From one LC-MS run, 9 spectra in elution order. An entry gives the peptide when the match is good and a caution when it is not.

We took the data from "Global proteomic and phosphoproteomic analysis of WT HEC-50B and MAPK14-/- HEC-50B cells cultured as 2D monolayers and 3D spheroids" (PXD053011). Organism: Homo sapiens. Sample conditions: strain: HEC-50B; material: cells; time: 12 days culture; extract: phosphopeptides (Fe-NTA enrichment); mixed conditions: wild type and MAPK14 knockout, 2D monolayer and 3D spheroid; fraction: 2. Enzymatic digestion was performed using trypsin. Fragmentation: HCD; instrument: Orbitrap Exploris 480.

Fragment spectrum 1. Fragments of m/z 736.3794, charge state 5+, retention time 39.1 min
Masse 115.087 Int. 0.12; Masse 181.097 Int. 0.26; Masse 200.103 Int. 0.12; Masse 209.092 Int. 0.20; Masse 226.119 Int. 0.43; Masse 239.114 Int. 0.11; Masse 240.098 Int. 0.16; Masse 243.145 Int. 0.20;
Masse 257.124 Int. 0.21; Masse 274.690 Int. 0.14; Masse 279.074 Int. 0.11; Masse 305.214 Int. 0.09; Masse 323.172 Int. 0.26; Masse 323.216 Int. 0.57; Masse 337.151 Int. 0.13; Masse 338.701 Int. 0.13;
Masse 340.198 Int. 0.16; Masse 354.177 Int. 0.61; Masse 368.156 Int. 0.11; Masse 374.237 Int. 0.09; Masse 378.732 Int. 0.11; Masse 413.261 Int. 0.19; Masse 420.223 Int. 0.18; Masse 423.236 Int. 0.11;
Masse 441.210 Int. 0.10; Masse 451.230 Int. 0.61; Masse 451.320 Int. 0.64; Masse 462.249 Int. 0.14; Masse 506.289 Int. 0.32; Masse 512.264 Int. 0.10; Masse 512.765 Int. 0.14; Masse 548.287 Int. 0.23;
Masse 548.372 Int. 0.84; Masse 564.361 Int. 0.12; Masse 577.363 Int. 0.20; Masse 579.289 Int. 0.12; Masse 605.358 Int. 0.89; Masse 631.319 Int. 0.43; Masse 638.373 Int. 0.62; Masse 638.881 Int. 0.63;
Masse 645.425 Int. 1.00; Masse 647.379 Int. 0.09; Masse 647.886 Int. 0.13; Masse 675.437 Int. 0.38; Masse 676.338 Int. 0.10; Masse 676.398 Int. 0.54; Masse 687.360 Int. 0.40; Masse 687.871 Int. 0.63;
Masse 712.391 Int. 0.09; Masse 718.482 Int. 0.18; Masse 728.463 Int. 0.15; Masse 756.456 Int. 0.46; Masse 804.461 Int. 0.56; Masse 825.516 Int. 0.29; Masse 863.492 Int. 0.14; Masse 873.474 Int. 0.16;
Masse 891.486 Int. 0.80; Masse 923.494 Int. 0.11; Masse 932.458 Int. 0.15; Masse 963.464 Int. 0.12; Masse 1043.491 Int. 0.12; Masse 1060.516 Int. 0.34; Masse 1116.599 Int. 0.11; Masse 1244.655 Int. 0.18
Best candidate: [TMTpro]-GSGVAQSPQQPPPQQQQQQPPQQPT[Phospho]PPK[TMTpro] via the M+1 peak
Estimated confidence: 0.55
Other candidates: [TMTpro]-GSGVAQSPQQPPPQQQQQQ[Deamidated]PPQQPT[Phospho]PPK[TMTpro] (prob. 0.05); [TMTpro]-GSGVAQSPQQPPPQQQQ[Deamidated]QQPPQQPT[Phospho]PPK[TMTpro] (prob. 0.05); [TMTpro]-GSGVAQSPQQPPPQQQ[Deamidated]QQQPPQQPT[Phospho]PPK[TMTpro] (prob. 0.05)
Peak assignments (first sequence): 200.103: int. AQ, 226.119: int. PQ, 257.124: int. QQ, 274.690: y2++, 279.074: int. PT[Phospho], 305.214: tag ion, 323.172: int. QPP, 323.216: y3++, 354.177: int. PQQ, 413.261: y5-H3PO4++, 420.223: int. QPPP, 441.210: int. QSPQ, 451.230: int. PQQP, 451.320: y1+, 462.249: y5++, 506.289: b3+, 548.372: y2+, 577.363: a4+, 579.289: int. PPQQQ, 605.358: b4+, 638.373: y9-H3PO4++, 645.425: y3+, 676.338: int. PPPQQQ, 676.398: b5+, 687.360: y9++, 728.463: y4-H3PO4+, 825.516: y5-H3PO4+, 863.492: a7+, 873.474: b7-H2O+, 891.486: b7+, 923.494: y5+, 1116.599: b9+, 1244.655: b10+

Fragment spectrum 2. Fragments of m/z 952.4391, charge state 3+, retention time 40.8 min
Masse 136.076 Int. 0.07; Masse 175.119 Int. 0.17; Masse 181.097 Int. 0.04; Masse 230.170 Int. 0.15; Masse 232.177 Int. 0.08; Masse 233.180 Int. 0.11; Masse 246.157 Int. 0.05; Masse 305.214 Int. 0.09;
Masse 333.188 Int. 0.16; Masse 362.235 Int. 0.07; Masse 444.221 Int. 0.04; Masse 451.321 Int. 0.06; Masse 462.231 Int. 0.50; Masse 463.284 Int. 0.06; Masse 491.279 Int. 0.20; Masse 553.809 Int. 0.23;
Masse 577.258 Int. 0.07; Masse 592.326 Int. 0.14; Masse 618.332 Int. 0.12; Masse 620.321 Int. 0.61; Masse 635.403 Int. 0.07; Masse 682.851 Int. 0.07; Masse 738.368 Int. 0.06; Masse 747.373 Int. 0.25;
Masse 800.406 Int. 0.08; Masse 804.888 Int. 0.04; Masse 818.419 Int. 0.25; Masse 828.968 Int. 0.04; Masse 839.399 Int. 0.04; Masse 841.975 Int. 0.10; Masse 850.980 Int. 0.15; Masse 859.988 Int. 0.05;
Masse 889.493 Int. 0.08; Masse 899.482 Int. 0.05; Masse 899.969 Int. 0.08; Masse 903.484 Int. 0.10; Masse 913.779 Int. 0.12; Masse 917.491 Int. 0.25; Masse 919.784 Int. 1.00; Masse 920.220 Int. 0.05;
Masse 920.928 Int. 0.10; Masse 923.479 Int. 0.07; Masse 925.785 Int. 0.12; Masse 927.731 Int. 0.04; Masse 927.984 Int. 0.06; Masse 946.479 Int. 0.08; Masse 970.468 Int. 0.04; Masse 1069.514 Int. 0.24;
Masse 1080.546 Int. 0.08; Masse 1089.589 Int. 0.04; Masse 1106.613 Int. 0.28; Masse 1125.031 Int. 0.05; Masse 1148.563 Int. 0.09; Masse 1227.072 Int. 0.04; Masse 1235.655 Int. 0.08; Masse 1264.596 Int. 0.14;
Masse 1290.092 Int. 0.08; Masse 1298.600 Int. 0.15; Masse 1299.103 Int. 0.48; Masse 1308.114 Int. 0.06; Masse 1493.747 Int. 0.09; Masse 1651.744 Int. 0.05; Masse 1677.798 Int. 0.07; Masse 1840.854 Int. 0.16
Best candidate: [TMTpro]-GEEPTVYS[Phospho]DEEEPK[TMTpro]DESAR
Estimated confidence: 0.99
Peak assignments: 136.076: imm. Y, 175.119: y1+, 246.157: y2+, 305.214: tag ion, 333.188: y3+, 362.235: b1+, 444.221: y4-H2O+, 462.231: y4+, 463.284: a2+, 491.279: b2+, 553.809: y7++, 577.258: y5+, 592.326: a3+, 618.332: y8++, 620.321: b3+, 682.851: y9++, 738.368: y10-H2O++, 747.373: y10++, 800.406: b5-H2O+, 804.888: y11++, 818.419: b5+, 839.399: y12-H3PO4++, 889.493: a6+, 899.482: b6-H2O+, 917.491: b6+, 919.784: precursor-H3PO4+++, 920.928: y13-H3PO4++, 970.468: y14-H3PO4++, 1069.514: y16-H3PO4++, 1080.546: b7+, 1089.589: y7-NH3+, 1106.613: y7+, 1148.563: b15-H3PO4++, 1235.655: y8+, 1264.596: b9-H3PO4+, 1493.747: y10+, 1651.744: b12-H3PO4+, 1677.798: y12-H3PO4+, 1840.854: y13-H3PO4+

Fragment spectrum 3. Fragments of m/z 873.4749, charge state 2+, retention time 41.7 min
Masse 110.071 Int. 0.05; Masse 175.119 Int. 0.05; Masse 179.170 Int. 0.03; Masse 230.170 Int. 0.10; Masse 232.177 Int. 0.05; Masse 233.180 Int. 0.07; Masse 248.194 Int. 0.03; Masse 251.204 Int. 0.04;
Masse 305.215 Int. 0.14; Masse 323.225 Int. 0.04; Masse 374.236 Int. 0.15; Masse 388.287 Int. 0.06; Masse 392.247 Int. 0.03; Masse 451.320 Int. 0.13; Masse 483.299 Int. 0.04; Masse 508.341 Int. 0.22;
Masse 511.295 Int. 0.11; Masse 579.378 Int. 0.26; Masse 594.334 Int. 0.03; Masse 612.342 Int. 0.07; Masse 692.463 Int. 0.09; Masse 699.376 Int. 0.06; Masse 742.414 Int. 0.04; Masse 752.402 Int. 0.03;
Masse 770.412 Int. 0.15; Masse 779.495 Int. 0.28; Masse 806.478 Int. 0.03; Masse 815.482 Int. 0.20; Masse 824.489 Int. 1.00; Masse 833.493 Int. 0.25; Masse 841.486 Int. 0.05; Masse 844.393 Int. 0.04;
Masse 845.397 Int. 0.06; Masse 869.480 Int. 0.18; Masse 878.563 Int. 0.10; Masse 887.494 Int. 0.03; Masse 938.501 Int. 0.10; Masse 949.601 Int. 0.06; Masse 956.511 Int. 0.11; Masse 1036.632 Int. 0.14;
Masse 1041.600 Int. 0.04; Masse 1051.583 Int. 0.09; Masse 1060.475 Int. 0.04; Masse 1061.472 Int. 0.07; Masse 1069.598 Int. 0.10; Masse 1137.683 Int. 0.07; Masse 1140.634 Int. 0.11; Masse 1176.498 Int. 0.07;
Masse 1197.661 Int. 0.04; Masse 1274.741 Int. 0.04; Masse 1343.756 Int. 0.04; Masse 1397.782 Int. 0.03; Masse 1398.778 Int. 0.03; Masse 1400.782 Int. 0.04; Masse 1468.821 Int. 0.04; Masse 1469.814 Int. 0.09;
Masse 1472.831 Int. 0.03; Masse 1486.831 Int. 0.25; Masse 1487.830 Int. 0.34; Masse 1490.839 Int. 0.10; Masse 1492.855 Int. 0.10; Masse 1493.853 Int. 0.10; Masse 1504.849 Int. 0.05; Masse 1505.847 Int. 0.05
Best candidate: [TMTpro]-S[Phospho]HTSAVSIAGK[TMTpro]
Estimated confidence: 0.99
Peak assignments: 110.071: imm. H, 305.215: tag ion, 451.320: y1+, 508.341: y2+, 511.295: b2-H3PO4+, 579.378: y3+, 612.342: b3-H3PO4+, 692.463: y4+, 699.376: b4-H3PO4+, 770.412: b5-H3PO4+, 779.495: y5+, 824.489: precursor-H3PO4++, 869.480: b6-H3PO4+, 878.563: y6+, 949.601: y7+, 956.511: b7-H3PO4+, 1036.632: y8+, 1069.598: b8-H3PO4+, 1137.683: y9+, 1140.634: b9-H3PO4+, 1197.661: b10-H3PO4+, 1274.741: y10+

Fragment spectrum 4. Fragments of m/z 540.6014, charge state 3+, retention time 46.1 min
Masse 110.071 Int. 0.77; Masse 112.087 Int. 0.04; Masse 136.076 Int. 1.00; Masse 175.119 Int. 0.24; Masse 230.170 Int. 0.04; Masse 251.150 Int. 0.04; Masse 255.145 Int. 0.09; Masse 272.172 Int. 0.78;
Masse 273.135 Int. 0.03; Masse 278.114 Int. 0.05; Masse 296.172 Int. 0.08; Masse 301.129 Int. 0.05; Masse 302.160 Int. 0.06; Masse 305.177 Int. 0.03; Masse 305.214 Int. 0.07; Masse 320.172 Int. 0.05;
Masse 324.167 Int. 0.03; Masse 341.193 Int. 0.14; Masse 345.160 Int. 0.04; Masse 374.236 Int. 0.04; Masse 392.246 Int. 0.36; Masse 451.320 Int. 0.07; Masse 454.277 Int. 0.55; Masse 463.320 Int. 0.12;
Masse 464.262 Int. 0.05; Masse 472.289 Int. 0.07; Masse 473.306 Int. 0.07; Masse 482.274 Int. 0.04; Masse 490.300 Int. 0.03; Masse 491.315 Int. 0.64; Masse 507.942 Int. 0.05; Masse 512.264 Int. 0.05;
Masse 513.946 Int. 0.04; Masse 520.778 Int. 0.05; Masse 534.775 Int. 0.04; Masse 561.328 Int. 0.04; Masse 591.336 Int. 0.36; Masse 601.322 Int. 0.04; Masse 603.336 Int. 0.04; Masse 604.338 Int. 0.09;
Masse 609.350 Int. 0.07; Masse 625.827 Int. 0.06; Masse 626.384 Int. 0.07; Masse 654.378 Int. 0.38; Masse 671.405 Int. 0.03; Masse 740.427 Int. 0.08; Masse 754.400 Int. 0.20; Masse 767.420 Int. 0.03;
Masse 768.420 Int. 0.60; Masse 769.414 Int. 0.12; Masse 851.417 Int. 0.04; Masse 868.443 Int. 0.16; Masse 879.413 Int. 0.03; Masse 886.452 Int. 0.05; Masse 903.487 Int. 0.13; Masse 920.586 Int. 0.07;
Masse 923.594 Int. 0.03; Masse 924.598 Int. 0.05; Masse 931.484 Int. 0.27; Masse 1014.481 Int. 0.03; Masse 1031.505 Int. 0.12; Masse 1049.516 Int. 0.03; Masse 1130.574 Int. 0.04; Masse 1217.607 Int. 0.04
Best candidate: [TMTpro]-SVYNYHLS[Phospho]PR
Estimated confidence: 0.99
Peak assignments: 110.071: imm. H, 112.087: imm. R-NH3, 136.076: imm. Y, 175.119: y1+, 251.150: int. HL, 255.145: y2-NH3+, 272.172: y2+, 273.135: int. YH-CO, 278.114: int. YN, 296.172: y5-H3PO4++, 301.129: int. YH, 305.214: tag ion, 341.193: y3-H3PO4+, 345.160: y5++, 392.246: b1+, 454.277: y4-H3PO4+, 463.320: a2+, 473.306: b2-H2O+, 491.315: b2+, 507.942: precursor-H3PO4+++, 534.775: b6++, 591.336: y5-H3PO4+, 625.827: b8-H3PO4++, 626.384: a3+, 654.378: b3+, 740.427: a4+, 754.400: y6-H3PO4+, 768.420: b4+, 868.443: y7-H3PO4+, 903.487: a5+, 931.484: b5+, 1031.505: y8-H3PO4+, 1130.574: y9-H3PO4+

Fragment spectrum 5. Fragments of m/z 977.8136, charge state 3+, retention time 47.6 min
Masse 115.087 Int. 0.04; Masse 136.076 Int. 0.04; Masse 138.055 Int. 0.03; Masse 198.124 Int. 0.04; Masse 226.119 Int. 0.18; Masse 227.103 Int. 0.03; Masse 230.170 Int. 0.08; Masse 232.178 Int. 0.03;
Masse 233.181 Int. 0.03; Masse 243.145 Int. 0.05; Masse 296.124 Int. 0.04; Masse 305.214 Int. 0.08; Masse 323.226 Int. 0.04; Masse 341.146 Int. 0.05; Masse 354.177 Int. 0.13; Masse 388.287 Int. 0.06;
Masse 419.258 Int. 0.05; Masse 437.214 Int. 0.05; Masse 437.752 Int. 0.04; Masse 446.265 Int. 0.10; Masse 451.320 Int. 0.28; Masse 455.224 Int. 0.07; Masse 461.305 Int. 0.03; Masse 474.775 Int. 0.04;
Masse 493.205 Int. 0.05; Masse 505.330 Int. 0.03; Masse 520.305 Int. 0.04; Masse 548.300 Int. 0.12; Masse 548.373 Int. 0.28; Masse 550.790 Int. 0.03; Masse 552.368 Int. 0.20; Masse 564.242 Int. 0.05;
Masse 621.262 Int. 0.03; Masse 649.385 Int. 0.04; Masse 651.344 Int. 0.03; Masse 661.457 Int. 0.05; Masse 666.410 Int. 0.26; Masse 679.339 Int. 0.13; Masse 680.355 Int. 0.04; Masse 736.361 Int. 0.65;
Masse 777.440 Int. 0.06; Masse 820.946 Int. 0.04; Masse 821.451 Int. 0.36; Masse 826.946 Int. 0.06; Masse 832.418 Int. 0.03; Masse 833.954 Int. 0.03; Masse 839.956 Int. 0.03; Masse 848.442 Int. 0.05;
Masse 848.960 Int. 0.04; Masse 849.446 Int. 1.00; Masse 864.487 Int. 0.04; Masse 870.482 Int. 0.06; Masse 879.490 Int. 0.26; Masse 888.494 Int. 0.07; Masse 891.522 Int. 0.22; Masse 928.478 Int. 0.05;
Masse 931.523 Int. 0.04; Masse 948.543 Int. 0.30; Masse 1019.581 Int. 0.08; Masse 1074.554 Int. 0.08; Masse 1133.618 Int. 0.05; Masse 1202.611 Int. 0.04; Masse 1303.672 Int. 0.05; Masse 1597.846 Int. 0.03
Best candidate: [TMTpro]-NEMGIPQQTTS[Phospho]PENAGPQNTK[TMTpro] via the M+1 peak
Estimated confidence: 0.85
Other candidates: [TMTpro]-NEMGIPQQTT[Phospho]SPENAGPQNTK[TMTpro] via the M+1 peak (prob. 0.10)
Peak assignments (first sequence): 198.124: int. PQ-CO, 226.119: int. PQ, 227.103: int. PE, 305.214: tag ion, 341.146: int. PEN, 354.177: int. PQQ, 419.258: b1+, 437.752: y5-NH3++, 446.265: y5++, 451.320: y1+, 455.224: int. PQQT, 474.775: y6++, 520.305: a2+, 548.300: b2+, 552.368: y2+, 649.385: y3-NH3+, 651.344: a3+, 666.410: y3+, 679.339: b3+, 736.361: b4+, 777.440: y4-NH3+, 821.451: a5+, 832.418: b5-NH3+, 849.446: b5+, 891.522: y5+, 931.523: y6-NH3+, 948.543: y6+, 1019.581: y7+, 1074.554: b7+, 1133.618: y8+, 1202.611: b8+, 1303.672: b9+

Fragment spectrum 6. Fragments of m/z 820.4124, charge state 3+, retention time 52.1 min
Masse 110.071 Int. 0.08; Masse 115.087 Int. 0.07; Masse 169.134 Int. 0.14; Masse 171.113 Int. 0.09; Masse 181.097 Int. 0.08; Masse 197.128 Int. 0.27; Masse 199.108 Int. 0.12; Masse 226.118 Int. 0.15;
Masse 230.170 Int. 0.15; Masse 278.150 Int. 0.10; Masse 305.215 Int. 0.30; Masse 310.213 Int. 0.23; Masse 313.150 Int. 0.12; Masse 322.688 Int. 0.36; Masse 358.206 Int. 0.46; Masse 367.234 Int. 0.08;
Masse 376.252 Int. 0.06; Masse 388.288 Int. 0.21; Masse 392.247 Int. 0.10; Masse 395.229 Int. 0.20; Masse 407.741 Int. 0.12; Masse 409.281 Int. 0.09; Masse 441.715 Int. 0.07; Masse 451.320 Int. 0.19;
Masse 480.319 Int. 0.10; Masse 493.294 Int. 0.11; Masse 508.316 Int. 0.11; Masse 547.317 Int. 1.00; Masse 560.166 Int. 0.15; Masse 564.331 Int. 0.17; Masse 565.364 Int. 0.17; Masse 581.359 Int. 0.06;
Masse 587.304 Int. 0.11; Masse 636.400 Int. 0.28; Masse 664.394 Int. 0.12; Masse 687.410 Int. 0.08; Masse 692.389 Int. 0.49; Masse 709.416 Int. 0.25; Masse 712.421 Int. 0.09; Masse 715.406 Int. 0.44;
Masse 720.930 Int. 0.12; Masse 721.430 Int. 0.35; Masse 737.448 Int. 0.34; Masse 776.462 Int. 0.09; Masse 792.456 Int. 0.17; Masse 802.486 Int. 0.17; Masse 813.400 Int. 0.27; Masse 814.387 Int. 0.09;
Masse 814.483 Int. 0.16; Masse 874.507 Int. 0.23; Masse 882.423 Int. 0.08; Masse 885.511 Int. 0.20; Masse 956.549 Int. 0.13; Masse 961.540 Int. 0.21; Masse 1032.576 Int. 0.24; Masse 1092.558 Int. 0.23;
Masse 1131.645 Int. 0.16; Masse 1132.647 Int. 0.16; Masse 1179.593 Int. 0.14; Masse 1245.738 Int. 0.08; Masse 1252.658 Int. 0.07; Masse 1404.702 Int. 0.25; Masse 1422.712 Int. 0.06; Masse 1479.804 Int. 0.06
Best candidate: [TMTpro]-AGNPAVAAPQSPLS[Phospho]PEGAHFR via the M+1 peak
Estimated confidence: 0.99
Peak assignments: 110.071: imm. H, 305.215: tag ion, 313.150: int. PQS, 376.252: b1+, 441.715: y8-H3PO4++, 547.317: b3+, 587.304: y5+, 687.410: a5+, 715.406: b5+, 813.400: y7+, 882.423: y8-H3PO4+, 885.511: b7+, 956.549: b8+, 1092.558: y10-H3PO4+, 1179.593: y11-H3PO4+, 1404.702: y13-H3PO4+

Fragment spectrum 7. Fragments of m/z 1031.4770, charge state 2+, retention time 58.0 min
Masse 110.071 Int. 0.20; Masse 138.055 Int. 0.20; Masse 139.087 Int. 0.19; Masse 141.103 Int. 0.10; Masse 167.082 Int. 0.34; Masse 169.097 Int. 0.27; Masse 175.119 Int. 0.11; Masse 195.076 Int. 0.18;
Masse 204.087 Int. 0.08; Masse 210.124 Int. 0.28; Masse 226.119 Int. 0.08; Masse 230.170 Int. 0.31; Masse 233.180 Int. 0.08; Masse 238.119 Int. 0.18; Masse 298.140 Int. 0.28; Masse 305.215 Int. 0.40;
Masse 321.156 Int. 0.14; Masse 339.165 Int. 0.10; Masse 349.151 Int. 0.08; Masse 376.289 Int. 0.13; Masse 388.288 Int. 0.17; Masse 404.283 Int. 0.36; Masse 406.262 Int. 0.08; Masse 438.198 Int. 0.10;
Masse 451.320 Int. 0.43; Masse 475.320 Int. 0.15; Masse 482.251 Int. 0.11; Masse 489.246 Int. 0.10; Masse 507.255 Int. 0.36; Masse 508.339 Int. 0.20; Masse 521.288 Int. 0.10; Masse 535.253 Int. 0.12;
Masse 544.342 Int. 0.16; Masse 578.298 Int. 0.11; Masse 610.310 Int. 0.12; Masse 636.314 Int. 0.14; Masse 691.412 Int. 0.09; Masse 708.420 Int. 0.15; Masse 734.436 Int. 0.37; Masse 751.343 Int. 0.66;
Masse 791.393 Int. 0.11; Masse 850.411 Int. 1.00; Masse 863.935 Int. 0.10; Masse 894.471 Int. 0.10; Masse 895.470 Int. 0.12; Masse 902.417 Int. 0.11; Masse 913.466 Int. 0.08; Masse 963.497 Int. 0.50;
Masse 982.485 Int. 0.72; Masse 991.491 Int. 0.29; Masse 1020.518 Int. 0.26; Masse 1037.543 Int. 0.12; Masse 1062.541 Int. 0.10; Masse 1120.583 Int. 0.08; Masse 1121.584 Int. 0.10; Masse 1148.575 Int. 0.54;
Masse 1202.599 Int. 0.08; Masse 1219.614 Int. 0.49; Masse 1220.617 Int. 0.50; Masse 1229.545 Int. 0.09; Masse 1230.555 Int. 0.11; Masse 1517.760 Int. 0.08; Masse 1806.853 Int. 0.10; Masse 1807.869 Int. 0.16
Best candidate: [TMTpro]-VAS[Phospho]FSC[Carbamidomethyl]MC[Carbamidomethyl]PEGK[TMTpro] via the M+1 peak
Estimated confidence: 0.85
Other candidates: [TMTpro]-VASFS[Phospho]C[Carbamidomethyl]MC[Carbamidomethyl]PEGK[TMTpro] via the M+1 peak (prob. 0.10)
Peak assignments (first sequence): 305.215: tag ion, 376.289: a1+, 404.283: b1+, 451.320: y1+, 475.320: b2+, 508.339: y2+, 544.342: b3-H3PO4+, 691.412: b4-H3PO4+, 734.436: y4+, 894.471: y5+, 895.470: y5+ iso1, 1229.545: b8-H3PO4+, 1230.555: b8-H3PO4+ iso1

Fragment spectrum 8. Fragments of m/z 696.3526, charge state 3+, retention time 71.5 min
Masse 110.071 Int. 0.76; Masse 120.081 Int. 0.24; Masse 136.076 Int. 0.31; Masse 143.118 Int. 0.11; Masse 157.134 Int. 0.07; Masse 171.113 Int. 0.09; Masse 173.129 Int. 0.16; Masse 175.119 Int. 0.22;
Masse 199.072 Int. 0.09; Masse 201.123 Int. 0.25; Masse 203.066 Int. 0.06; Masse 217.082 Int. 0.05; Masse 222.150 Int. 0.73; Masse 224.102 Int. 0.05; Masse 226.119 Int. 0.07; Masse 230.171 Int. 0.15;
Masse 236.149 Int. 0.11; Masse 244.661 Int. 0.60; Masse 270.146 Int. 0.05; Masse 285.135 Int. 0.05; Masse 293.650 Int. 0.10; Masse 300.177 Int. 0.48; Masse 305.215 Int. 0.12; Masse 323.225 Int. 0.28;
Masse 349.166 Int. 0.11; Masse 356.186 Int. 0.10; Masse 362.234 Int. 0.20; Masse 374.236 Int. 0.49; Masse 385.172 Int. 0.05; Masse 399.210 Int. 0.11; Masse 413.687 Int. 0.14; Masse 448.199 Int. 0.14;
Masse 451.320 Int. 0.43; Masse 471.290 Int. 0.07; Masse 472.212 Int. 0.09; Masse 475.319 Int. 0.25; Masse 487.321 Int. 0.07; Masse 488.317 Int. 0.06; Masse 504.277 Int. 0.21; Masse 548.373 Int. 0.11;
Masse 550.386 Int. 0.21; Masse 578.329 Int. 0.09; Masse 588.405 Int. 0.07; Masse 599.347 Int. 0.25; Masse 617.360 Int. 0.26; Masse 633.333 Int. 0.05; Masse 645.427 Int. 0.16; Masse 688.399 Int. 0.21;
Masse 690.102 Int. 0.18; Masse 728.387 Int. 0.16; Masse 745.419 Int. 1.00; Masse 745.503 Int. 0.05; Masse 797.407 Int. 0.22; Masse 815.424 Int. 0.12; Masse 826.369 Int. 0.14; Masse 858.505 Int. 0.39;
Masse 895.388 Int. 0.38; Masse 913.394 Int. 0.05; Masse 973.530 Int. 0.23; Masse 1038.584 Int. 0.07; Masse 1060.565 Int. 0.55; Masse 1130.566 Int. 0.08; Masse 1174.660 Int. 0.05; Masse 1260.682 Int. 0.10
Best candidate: [TMTpro]-S[Phospho]PQESLSDLGAIESLR via the M+1 peak
Estimated confidence: 0.99
Peak assignments: 175.119: y1+, 300.177: y5-H2O++, 305.215: tag ion, 471.290: b2-H3PO4+, 472.212: b1+, 504.277: y4+, 599.347: b3-H3PO4+, 617.360: y5+, 688.399: y6+, 728.387: b4-H3PO4+, 745.419: y7+, 815.424: b5-H3PO4+, 826.369: b4+, 858.505: y8+, 895.388: b5-H2O+, 913.394: b5+, 973.530: y9+, 1060.565: y10+, 1130.566: b8-H3PO4+, 1260.682: y12+

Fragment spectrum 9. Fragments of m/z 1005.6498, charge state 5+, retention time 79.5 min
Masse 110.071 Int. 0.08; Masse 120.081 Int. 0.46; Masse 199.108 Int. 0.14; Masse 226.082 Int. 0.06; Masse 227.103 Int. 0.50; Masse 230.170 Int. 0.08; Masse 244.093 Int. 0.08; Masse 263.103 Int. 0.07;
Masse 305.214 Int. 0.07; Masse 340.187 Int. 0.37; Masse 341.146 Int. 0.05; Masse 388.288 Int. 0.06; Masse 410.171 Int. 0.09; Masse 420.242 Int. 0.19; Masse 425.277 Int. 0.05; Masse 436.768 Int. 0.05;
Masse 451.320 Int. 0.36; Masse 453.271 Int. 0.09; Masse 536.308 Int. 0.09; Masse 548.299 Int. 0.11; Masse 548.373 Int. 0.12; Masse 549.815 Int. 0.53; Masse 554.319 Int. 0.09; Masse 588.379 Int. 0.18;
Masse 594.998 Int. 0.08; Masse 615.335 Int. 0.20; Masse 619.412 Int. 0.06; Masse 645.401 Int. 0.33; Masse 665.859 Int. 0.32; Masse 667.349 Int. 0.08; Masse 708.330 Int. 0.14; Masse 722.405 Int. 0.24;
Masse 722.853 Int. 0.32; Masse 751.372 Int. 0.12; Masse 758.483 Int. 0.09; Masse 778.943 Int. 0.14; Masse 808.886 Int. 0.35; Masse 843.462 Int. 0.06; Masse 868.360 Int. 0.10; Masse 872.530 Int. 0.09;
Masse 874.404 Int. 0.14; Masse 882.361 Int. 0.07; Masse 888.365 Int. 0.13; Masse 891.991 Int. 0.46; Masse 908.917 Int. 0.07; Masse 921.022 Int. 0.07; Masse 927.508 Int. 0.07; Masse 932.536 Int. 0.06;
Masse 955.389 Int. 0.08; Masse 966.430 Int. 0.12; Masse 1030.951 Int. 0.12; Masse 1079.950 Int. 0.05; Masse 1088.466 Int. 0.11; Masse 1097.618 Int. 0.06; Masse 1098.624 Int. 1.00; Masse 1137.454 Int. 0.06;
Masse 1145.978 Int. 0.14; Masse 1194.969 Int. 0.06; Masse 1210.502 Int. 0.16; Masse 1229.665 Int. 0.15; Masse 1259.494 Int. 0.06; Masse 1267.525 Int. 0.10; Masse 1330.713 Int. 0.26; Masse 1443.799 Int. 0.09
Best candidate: [TMTpro]-DQC[Carbamidomethyl]C[Carbamidomethyl]SGK[TMTpro]GDMS[Phospho]DEDDENEFFDAPEIITMPENLGHK[TMTpro] via the M+1 peak
Estimated confidence: 0.90
Other candidates: [TMTpro]-DQC[Carbamidomethyl]C[Carbamidomethyl]SGK[TMTpro]GDMS[Phospho]DEDDEN[Deamidated]EFFDAPEIITMPENLGHK[TMTpro] (prob. 0.05)
Peak assignments (first sequence): 110.071: imm. H, 120.081: imm. F, 199.108: int. PE-CO, 226.082: int. EN-H2O, 227.103: int. PE, 244.093: int. EN, 263.103: int. FD, 305.214: tag ion, 340.187: int. PEI, 341.146: int. PEN, 410.171: int. FFD, 420.242: b1+, 436.768: y5++, 451.320: y1+, 453.271: int. PEII, 548.299: b2+, 549.815: y7++, 554.319: int. PEIIT, 588.379: y2+, 594.998: y13+++, 615.335: y8++, 645.401: y3+, 665.859: y9++, 708.330: b3+, 722.405: y10++, 751.372: b8++, 758.483: y4+, 778.943: y11++, 808.886: b9++, 843.462: y12++, 868.360: b4+, 872.530: y5+, 874.404: b10++, 891.991: y13++, 908.917: b11-H3PO4++, 927.508: y14++, 955.389: b5+, 966.430: b12-H3PO4++, 1030.951: b13-H3PO4++, 1079.950: b13++, 1088.466: b14-H3PO4++, 1098.624: y7+, 1137.454: b14++, 1145.978: b15-H3PO4++, 1194.969: b15++, 1210.502: b16-H3PO4++, 1229.665: y8+, 1259.494: b16++, 1267.525: b17-H3PO4++, 1330.713: y9+, 1443.799: y10+